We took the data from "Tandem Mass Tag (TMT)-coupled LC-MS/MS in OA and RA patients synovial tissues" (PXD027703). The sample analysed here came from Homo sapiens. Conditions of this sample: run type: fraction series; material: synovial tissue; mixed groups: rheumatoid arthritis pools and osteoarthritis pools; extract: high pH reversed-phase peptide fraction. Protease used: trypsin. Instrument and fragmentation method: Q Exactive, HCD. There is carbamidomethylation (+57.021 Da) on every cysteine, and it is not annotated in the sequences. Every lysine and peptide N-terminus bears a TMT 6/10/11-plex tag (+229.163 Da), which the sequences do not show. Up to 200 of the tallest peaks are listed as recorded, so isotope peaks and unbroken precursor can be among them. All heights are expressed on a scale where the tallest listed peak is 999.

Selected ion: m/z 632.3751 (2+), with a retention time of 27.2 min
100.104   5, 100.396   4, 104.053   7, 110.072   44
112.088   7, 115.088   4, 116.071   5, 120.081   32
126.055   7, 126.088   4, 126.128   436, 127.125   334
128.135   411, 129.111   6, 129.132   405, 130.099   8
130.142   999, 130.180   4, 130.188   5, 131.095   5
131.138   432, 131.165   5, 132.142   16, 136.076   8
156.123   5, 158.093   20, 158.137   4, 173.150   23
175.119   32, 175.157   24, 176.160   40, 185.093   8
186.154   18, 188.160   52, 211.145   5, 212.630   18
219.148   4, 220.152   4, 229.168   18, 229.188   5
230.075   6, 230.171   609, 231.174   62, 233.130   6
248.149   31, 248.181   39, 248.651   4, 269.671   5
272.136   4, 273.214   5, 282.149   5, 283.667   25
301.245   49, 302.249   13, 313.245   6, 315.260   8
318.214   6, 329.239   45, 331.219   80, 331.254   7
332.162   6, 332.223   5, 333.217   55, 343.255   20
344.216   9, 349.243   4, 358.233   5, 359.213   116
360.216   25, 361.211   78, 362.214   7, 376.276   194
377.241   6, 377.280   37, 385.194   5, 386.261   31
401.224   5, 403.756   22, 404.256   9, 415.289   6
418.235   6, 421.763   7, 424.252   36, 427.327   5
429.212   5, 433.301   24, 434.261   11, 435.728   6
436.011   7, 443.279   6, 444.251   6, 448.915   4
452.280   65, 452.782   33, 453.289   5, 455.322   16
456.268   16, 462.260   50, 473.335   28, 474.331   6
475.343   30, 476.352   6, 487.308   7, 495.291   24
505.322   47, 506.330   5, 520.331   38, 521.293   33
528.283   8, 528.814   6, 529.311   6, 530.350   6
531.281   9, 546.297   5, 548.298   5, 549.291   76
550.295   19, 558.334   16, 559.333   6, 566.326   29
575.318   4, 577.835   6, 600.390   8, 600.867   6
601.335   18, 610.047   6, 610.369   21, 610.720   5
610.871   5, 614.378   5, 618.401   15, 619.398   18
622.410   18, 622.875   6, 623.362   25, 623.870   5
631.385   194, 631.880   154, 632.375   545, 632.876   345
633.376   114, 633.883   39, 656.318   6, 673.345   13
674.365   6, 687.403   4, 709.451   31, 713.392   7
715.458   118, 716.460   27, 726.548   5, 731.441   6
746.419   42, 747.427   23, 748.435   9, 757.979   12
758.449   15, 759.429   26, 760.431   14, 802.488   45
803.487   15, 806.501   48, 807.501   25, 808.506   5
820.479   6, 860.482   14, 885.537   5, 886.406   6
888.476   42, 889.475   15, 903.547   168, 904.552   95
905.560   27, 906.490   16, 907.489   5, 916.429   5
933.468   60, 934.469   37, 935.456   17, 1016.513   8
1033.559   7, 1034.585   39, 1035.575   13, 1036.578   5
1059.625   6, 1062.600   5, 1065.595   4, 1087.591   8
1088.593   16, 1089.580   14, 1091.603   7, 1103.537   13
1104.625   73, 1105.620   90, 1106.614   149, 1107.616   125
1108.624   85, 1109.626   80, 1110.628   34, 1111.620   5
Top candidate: MTSPLEK, probability 0.99
Theoretical neutral mass: 1262.7310 Da
Error: +3.7 ppm
Share of listed intensity explained: 62%
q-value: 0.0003
Protein's organism: Homo sapiens
Neutral mass: 1262.736 Da
Labelled peaks: imm M 104.053, reporter ion 126.128, reporter ion 127.125, reporter ion 128.135, reporter ion 129.132, reporter ion 130.142, reporter ion 131.138, reporter ion isotope 132.142, whole tag 230.171, whole tag isotope 231.174, a1 333.217, y4++ 358.233, b1 361.211, b1 isotope 362.214, y1 376.276, y1 isotope 377.280, a2 434.261, b2-H2O 444.251, b2 462.260, y2-H2O 487.308, y2 505.322, y2 isotope 506.330, a3 521.293, b3-H2O 531.281, b3 549.291, b3 isotope 550.295, y3-H2O 600.390, y3 618.401, p++ 632.375, p++ isotope 632.876, p++ 2nd isotope 633.376, p++ 3rd isotope 633.883, y4 715.458, y4 isotope 716.460, b5 759.429, b5 isotope 760.431, y5 802.488, y5 isotope 803.487, a6 860.482, b6 888.476, b6 isotope 889.475
Another precursor seems to contribute: GHAAFTSDPKPTIEVSGK/4 at m/z 633.12, with b2 424.252, y2 433.301, b3 495.291, y3 520.331, b4 566.326, y4 619.398, b5 713.392, y8 1059.625